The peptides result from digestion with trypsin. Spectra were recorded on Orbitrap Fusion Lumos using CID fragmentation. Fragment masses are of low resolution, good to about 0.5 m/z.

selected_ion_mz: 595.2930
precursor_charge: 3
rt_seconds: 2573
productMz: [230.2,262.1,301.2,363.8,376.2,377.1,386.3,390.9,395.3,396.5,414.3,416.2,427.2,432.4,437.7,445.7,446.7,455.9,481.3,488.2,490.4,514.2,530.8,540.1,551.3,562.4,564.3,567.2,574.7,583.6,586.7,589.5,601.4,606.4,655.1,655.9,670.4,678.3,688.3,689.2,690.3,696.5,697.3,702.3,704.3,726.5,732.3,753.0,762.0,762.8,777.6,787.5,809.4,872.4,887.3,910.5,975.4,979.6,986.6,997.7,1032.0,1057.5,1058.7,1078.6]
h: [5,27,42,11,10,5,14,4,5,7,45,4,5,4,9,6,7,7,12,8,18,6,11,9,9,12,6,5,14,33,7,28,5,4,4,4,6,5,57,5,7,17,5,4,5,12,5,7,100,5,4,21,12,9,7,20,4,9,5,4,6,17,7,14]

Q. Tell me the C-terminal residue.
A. Residue: arginine (R).

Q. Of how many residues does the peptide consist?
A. The peptide has 14 residues.

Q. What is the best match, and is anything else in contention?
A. (tmt)-DYSTLTSVSSHDSR (prob. 0.99)

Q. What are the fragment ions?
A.
y2: 262.1
y4: 514.2
y5: 601.4
y5^2: 301.2
y6: 688.3
y7: 787.5
y8^2: 437.7
y9: 975.4
y9^2: 488.2
y10^3: 363.8
b4: 696.5
b5: 809.4
b6: 910.5
b7: 997.7
b11^2: 704.3
b12^2: 762.0
y6-H2O: 670.4
b4-H2O: 678.3
b8-H2O: 1078.6
b9-H2O^2: 583.6
b7-H2O^2 or b2-H2O: 490.4
prec-H2O^3: 589.5
y6 isotope: 689.2
b4 isotope: 697.3

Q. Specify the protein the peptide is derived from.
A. Integrin beta-4 (ITGB4, P16144), residues 1509 to 1522.

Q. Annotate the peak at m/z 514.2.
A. What appears at m/z 514.2 is y4, namely the last 4 residues (HDSR), charge 1+.

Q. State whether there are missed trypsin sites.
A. No, none.

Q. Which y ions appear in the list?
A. y2, y4, y5, y6, y7, y8, y9 and y10.